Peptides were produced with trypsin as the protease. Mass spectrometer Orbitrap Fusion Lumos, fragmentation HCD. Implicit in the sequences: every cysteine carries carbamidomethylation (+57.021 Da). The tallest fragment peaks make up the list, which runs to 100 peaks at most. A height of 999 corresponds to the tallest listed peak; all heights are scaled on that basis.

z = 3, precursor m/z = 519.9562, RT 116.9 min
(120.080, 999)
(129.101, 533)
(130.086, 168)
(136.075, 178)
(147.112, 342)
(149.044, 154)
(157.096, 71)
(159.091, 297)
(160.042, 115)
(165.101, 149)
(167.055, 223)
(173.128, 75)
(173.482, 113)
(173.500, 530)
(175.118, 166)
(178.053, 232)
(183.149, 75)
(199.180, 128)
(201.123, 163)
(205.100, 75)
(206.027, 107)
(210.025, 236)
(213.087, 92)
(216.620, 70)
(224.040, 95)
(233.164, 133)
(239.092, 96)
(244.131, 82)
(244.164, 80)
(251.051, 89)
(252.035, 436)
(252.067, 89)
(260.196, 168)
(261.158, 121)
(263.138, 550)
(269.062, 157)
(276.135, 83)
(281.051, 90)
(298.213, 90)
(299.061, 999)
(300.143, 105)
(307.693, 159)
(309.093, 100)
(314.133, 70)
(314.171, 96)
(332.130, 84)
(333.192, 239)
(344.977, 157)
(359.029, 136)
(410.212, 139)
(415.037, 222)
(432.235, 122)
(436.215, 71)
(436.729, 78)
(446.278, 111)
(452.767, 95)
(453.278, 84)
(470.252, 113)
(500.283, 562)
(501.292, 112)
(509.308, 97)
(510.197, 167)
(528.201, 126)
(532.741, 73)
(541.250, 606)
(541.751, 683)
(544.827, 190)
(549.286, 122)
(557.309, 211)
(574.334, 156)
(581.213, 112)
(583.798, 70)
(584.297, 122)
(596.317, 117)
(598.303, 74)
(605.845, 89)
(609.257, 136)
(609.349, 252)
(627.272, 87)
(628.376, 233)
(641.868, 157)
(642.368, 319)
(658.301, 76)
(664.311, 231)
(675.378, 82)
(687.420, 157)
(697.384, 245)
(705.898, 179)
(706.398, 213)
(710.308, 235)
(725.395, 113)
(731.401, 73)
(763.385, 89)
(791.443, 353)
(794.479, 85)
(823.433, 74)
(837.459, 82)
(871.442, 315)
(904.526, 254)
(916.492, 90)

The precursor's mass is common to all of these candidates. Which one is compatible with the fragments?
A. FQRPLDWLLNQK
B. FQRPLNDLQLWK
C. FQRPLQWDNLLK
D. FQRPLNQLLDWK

Answer: B
Matched b and y ions per candidate: 8 for A, 13 for B, 10 for C and 9 for D.

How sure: firm, 99%
Peaks accounted for:
ion	m/z
imm(F)	120.080
y1-H2O	129.101
y1	147.112
b5	642.368
b7	871.442
imm(W)	159.091
b11-H2O++	697.384
y2	333.192
y11++ isotope	706.398
y4-NH3	557.309
y11++	705.898
y1-NH3	130.086
y10++	641.868
y5	687.420
y4	574.334
b3	432.235
y3	446.278
y7	916.492
b2	276.135
b3++	216.620